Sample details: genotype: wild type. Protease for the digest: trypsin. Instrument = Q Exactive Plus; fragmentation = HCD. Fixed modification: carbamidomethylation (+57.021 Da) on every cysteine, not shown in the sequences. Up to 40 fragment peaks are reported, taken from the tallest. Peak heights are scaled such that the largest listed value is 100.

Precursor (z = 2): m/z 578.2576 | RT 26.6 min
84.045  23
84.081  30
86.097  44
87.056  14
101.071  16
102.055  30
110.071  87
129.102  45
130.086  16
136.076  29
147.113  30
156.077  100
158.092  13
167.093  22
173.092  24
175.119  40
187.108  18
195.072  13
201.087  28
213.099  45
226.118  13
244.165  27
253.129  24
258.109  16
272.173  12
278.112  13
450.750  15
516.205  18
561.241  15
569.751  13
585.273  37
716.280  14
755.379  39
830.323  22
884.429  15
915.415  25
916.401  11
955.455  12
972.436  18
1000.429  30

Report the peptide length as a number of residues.
10 residues long.

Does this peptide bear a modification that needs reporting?
No.

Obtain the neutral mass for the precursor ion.
Neutral mass = 2 × (m/z − 1.00728) = 1154.501 Da.

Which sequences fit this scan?
RDEDAENLGH
Confidence in the match: 99%

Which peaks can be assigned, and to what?
84.045 (imm. E-H2O), 86.097 (imm. L/I), 87.056 (imm. N), 102.055 (imm. E), 110.071 (imm. H), 156.077 (y1), 213.099 (y2), 516.205 (b4), 569.751 (precursor-NH3++), 716.280 (b6), 830.323 (b7), 972.436 (a9), 1000.429 (b9)

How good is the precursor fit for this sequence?
Error +4.7 ppm vs. calculated m/z 578.2549.

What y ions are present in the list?
y1 and y2.